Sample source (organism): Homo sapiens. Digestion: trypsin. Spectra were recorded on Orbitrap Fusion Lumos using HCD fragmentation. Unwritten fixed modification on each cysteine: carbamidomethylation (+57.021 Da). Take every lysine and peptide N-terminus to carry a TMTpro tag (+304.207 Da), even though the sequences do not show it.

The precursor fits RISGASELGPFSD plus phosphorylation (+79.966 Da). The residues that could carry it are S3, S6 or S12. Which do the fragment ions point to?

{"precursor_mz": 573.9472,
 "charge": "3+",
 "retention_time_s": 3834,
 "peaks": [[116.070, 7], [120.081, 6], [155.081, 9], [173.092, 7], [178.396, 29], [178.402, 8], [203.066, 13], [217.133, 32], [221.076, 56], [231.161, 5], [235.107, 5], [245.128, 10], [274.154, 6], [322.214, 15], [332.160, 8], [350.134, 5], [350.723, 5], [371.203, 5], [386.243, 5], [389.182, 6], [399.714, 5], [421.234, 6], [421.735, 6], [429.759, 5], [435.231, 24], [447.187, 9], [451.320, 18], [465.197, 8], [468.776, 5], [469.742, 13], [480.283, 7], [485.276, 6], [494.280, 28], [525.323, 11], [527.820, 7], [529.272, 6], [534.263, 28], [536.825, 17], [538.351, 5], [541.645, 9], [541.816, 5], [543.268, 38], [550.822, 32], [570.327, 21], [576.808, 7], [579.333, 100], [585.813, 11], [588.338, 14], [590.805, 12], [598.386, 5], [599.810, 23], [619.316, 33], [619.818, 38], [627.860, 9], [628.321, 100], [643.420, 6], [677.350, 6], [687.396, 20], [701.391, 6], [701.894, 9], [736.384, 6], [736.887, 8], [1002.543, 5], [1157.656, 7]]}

The modified site is S3, giving RIS[+79.9663]GASELGPFSD. Placement on S3 fits b3^2 at 371.203, b4^2 at 399.714 and b5^2 at 435.231; placement on S6 does not. The modification must be on S3, not on S12, to fit y2 at 221.076, b7^2 at 543.268 and b9^2 at 628.321.

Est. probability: 0.99
Explained peaks: 221.076 -> y2, 465.197 -> y4, 231.161 -> b1^2, 371.203 -> b3^2, 399.714 -> b4^2, 435.231 -> b5^2, 543.268 -> b7^2, 599.810 -> b8^2, 628.321 -> b9^2, 203.066 -> y2-H2O, 350.134 -> y3-H2O, 447.187 -> y4-H2O, 643.420 -> b3-H3PO4, 322.214 -> b3-H3PO4^2, 350.723 -> b4-H3PO4^2, 386.243 -> b5-H3PO4^2, 429.759 -> b6-H3PO4^2, 469.742 -> b6-H2O^2, 494.280 -> b7-H3PO4^2, 534.263 -> b7-H2O^2, 550.822 -> b8-H3PO4^2, 590.805 -> b8-H2O^2, 1157.656 -> b9-H3PO4, 579.333 -> b9-H3PO4^2, 619.316 -> b9-H2O^2, 627.860 -> b10-H3PO4^2, 701.391 -> b11-H3PO4^2, 155.081 -> int. GP, 217.133 -> int. PF-CO, 235.107 -> int. FS, 245.128 -> int. PF, 332.160 -> int. PFS, 389.182 -> int. GPFS, 120.081 -> Imm-F, 619.818 -> b9-H2O^2+i, 701.894 -> b11-H3PO4^2+i